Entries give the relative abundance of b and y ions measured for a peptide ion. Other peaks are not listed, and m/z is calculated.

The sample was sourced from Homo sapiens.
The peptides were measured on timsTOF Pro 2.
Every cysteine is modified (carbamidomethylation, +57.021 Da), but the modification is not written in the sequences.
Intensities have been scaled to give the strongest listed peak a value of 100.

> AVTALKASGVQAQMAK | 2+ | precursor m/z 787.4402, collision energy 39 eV
[272.16:100] <b3>;
[343.20:62] <b4>;
[349.19:60] <y3>;
[456.28:87] <b5>;
[477.25:20] <y4>;
[548.29:54] <y5>;
[584.38:32] <b6>;
[655.41:27] <b7>;
[676.34:49] <y6>;
[742.45:21] <b8>;
[775.41:9] <y7>;
[832.43:21] <y8>;
[898.54:23] <b10>;
[919.47:43] <y9>;
[990.50:85] <y10>;
[1026.59:10] <b11>;
[1118.60:67] <y11>;
[1225.69:35] <b13>;
[1231.68:38] <y12>;
[1302.72:11] <y13>;
[1356.73:22] <b14>;
[1403.77:27] <y14>

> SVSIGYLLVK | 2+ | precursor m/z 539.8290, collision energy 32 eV
[246.18:16] <y2>;
[274.14:73] <b3>;
[359.27:73] <y3>;
[444.25:70] <b5>;
[472.35:75] <y4>;
[607.31:17] <b6>;
[635.41:100] <y5>;
[692.43:41] <y6>;
[805.52:36] <y7>;
[892.55:57] <y8>;
[991.62:57] <y9>

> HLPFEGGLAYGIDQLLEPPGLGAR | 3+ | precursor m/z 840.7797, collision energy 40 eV
[334.20:38] <y7(2+)>;
[570.34:22] <y6>;
[628.33:9] <b12(2+)>;
[667.39:100] <y7>;
[685.84:10] <b13(2+)>;
[738.36:19] <b7>;
[796.43:9] <y8>;
[909.52:20] <y9>;
[922.48:38] <b9>;
[1022.60:21] <y10>;
[1085.54:40] <b10>;
[1142.56:42] <b11>;
[1255.65:12] <b12>

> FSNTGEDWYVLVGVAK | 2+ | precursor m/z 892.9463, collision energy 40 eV
[349.15:79] <b3>;
[374.24:97] <y4>;
[473.31:41] <y5>;
[586.39:19] <y6>;
[636.26:54] <b6>;
[848.52:36] <y8>;
[937.37:21] <b8>;
[1034.60:43] <y9>;
[1100.43:16] <b9>;
[1149.63:19] <y10>;
[1199.50:57] <b10>;
[1278.67:41] <y11>;
[1335.69:100] <y12>;
[1411.65:38] <b12>;
[1436.74:17] <y13>;
[1638.78:21] <b15>

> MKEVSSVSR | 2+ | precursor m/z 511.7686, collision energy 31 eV
[260.14:14] <b2>;
[361.22:5] <y3>;
[389.19:42] <b3>;
[448.25:20] <y4>;
[488.25:10] <b4>;
[535.28:100] <y5>;
[575.29:18] <b5>;
[634.35:90] <y6>;
[763.39:64] <y7>;
[848.42:27] <b8>;
[891.49:19] <y8>

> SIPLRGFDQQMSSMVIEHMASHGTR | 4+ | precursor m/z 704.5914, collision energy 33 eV
[333.19:22] <y3>;
[443.74:54] <b8(2+)>;
[448.71:44] <y8(2+)>;
[470.25:24] <y4>;
[513.23:33] <y9(2+)>;
[569.77:61] <y10(2+)>;
[628.32:45] <y6>;
[684.83:100] <y12(2+)>;
[728.35:20] <y13(2+)>;
[759.36:51] <y7>;
[896.42:12] <y8>;
[1025.46:24] <y9>;
[1138.54:11] <y10>;
[1237.61:24] <y11>;
[1273.64:52] <b11>

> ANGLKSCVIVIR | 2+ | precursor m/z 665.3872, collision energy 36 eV
[243.11:52] <b3>;
[288.20:100] <y2>;
[571.32:70] <b6>;
[599.42:34] <y5>;
[759.45:35] <y6>;
[830.42:56] <b8>;
[846.49:31] <y7>;
[974.58:27] <y8>;
[1087.67:14] <y9>

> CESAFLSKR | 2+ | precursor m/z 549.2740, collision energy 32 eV
[290.08:20] <b2>;
[303.21:20] <y2>;
[377.11:68] <b3>;
[390.25:9] <y3>;
[448.15:25] <b4>;
[503.33:49] <y4>;
[650.40:100] <y5>;
[721.44:19] <y6>;
[808.47:92] <y7>;
[937.51:35] <y8>

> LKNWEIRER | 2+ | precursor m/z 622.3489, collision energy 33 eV
[304.16:32] <y2>;
[356.23:100] <b3>;
[460.26:20] <y3>;
[573.35:18] <y4>;
[702.39:8] <y5>;
[784.44:17] <b6>;
[888.47:22] <y6>;
[940.54:19] <b7>;
[1002.51:37] <y7>;
[1069.58:16] <b8>;
[1130.61:36] <y8>

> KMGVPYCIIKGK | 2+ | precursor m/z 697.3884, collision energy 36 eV
[332.23:83] <y3>;
[416.23:42] <b4>;
[445.31:19] <y4>;
[513.29:94] <b5>;
[676.35:19] <b6>;
[881.49:100] <y7>;
[949.46:66] <b8>;
[978.54:55] <y8>;
[1134.63:21] <y10>;
[1190.64:26] <b10>;
[1265.67:38] <y11>

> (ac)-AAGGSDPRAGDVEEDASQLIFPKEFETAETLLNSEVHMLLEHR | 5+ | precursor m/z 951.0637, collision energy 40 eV
[242.11:31] <b3>;
[299.14:13] <b4>;
[312.18:54] <y2>;
[441.22:26] <y3>;
[468.25:42] <y7(2+)>;
[554.30:48] <y4>;
[667.39:15] <y5>;
[682.84:98] <y11(2+)>;
[739.38:37] <y12(2+)>;
[795.92:88] <y13(2+)>;
[798.43:82] <y6>;
[825.38:26] <b9>;
[846.45:27] <y14(2+)>;
[910.97:100] <y15(2+)>;
[935.49:11] <y7>;
[1061.53:56] <y18(2+)>;
[1096.50:27] <b12>;
[1113.52:45] <b22(2+)>;
[1163.60:13] <y9>;
[1225.54:11] <b13>;
[1250.63:11] <y10>;
[1312.16:30] <y22(2+)>;
[1385.70:11] <y23(2+)>;
[1466.19:52] <b28(2+)>;
[1581.23:43] <b30(2+)>

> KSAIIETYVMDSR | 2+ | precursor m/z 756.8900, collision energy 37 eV
[513.34:61] <b5>;
[607.29:90] <y5>;
[642.38:100] <b6>;
[770.35:88] <y6>;
[871.40:45] <y7>;
[906.49:20] <b8>;
[1000.44:45] <y8>;
[1251.63:45] <b11>